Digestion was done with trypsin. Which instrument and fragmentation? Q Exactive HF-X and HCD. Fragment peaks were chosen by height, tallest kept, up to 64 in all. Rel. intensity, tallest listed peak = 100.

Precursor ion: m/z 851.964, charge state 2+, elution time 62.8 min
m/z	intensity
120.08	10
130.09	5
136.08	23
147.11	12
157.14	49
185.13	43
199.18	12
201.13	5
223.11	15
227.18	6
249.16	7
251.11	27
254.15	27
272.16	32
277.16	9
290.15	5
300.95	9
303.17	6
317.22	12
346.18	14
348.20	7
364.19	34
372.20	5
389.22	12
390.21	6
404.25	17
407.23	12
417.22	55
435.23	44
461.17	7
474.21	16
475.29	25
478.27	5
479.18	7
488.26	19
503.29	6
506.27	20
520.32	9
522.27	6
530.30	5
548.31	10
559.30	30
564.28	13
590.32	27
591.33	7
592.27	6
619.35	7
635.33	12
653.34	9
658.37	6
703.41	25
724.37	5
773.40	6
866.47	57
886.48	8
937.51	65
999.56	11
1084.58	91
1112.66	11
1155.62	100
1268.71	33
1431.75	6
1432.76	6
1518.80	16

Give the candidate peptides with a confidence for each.
AISYLAFAYLDASGIK 99%

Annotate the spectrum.
120.08: imm F, 130.09: y1-17, 136.08: imm Y, 147.11: y1, 157.14: a2, 185.13: b2, 201.13: internal IS, 223.11: internal SY-28, 249.16: internal YL-28, 251.11: internal SY, 254.15: b3-18, 272.16: b3, 277.16: internal YL, 290.15: internal AFA, 317.22: y3, 346.18: internal ISY-18, 348.20: internal YLA, 364.19: internal ISY, 404.25: y4, 407.23: a4, 417.22: b4-18, 435.23: b4, 475.29: y5, 520.32: a5, 530.30: b5-18, 548.31: b5, 590.32: y6, 619.35: b6, 703.41: y7, 866.47: y8, 937.51: y9, 1084.58: y10, 1155.62: y11, 1268.71: y12, 1518.80: y14

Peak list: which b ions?
b2, b3, b4, b5 and b6.

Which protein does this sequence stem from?
Phosphate-binding protein (KII88_03235, A0AB35FY56, Leuconostoc gelidum), residues 208 to 223 (shared; other genes: 1).

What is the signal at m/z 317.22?
At m/z 317.22 the ion is y3, which denotes the last 3 residues (GIK), charge 1+.

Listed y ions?
y1, y3, y4, y5, y6, y7, y8, y9, y10, y11, y12 and y14.